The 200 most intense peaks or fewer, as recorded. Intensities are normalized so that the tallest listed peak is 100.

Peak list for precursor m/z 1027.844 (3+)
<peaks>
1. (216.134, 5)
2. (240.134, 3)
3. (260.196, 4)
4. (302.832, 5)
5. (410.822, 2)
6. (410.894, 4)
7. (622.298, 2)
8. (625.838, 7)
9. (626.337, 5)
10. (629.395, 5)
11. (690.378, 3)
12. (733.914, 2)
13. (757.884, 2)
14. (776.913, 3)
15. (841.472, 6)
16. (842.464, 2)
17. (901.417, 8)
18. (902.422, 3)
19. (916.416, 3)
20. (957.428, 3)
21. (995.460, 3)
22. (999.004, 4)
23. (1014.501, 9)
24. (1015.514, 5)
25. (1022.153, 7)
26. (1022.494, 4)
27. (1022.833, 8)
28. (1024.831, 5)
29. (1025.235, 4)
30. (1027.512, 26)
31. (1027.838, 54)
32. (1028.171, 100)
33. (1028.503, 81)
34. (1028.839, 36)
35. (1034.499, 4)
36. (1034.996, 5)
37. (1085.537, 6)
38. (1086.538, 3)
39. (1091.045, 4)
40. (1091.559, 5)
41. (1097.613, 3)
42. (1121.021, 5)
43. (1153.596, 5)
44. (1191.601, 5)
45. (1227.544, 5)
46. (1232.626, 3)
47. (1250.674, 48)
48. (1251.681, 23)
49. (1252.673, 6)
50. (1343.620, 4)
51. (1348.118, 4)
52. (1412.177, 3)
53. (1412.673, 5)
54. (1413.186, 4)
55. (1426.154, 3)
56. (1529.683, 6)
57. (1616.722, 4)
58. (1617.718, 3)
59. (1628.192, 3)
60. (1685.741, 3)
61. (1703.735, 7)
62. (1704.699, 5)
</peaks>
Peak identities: 216.134 is internal-SK; 240.134 is b2-H2O; 260.196 is y2; 625.838 is y13++; 626.337 is y13++ 13C; 629.395 is y6; 776.913 is y16++; 841.472 is y8; 901.417 is b8; 902.422 is b8 13C; 916.416 is b17++; 999.004 is y20++; 1014.501 is b9; 1022.153 is parent-NH3+++; 1022.494 is parent-NH3+++ 13C; 1022.833 is parent-NH3+++ 13C2; 1027.838 is parent+++; 1028.171 is parent+++ 13C; 1028.503 is parent+++ 13C2; 1028.839 is parent+++ 13C3; 1034.499 is y21++; 1034.996 is y21++ 13C; 1085.537 is b10; 1086.538 is b10 13C; 1091.045 is y22++; 1121.021 is b22++; 1153.596 is y12; 1250.674 is y13; 1251.681 is y13 13C; 1343.620 is b12; 1529.683 is b14; 1616.722 is b15; 1617.718 is b15 13C; 1685.741 is b16-H2O; 1703.735 is b16
Peptide: KEGEEQSLLAEEADSSKPGPSAPDVAAQLK [probable]
Chemical formula: C130H213N35O51 | Explained intensity: 80% | Bond coverage: 12 of 29 | From protein: E3 ubiquitin-protein ligase UBR5 (Ubr5, Q80TP3) | Protein's organism: Mus musculus

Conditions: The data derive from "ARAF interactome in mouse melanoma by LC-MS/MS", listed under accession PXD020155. The sample derives from Mus musculus. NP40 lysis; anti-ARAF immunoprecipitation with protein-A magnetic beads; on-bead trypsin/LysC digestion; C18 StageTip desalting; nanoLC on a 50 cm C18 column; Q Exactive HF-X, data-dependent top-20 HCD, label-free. Experimental condition: strain: NRAS-mutated mouse melanoma cells; material: cultured melanoma cells; medium: HAM F-12 with 10% fetal bovine serum; extract: anti-ARAF immunoprecipitation, on-bead tryptic digest. Peptides were produced with trypsin as the protease. Peptides were fragmented with HCD and the spectra were recorded on Q Exactive HF-X.